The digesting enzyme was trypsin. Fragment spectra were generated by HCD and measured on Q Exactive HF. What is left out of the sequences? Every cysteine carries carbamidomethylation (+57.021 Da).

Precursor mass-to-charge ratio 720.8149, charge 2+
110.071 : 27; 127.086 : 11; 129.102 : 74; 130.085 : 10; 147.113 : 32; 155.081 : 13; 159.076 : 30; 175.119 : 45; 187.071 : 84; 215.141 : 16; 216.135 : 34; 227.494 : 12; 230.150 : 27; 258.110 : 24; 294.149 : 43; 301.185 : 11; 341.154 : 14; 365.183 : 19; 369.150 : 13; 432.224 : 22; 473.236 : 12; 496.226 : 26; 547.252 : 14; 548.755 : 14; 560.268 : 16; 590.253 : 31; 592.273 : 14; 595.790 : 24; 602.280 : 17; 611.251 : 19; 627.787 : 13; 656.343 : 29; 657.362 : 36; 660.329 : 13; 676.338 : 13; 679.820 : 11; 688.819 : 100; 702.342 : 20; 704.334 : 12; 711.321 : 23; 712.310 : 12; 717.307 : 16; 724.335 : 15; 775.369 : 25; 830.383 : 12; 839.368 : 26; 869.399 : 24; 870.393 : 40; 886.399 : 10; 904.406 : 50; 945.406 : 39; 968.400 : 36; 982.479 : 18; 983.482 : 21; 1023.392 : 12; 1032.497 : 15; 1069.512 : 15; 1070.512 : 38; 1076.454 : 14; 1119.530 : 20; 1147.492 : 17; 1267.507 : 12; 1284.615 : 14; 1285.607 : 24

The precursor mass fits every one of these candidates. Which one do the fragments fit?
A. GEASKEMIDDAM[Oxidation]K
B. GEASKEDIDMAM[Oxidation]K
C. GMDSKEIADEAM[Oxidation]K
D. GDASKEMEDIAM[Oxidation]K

B = GEASKEDIDMAM[Oxidation]K. b and y ions matched to peaks: 14 for A, 20 for B, 5 for C and 5 for D.

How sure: 90%
Fragment assignments: y1-H2O (129.102), y1-NH3 (130.085), y1 (147.113), a2 (159.076), b2 (187.071), y2-CH4SO (230.150), b3 (258.110), y2 (294.149), y3-CH4SO (301.185), y3 (365.183), y4-CH4SO (432.224), b5 (473.236), y4 (496.226), y5-CH4SO (547.252), y9++ (548.755), y10-CH4SO++ (560.268), y10++ (592.273), y11-CH4SO++ (595.790), b6 (602.280), y5 (611.251), y11++ (627.787), p-CH4SO++ (688.819), p-NH3++ (712.310), b7 (717.307), y6 (724.335), y7-CH4SO (775.369), b8 (830.383), y7 (839.368), y8-CH4SO (904.406), b9 (945.406), y8 (968.400), y9-CH4SO (1032.497), b10 (1076.454), y10-CH4SO (1119.530), b11 (1147.492)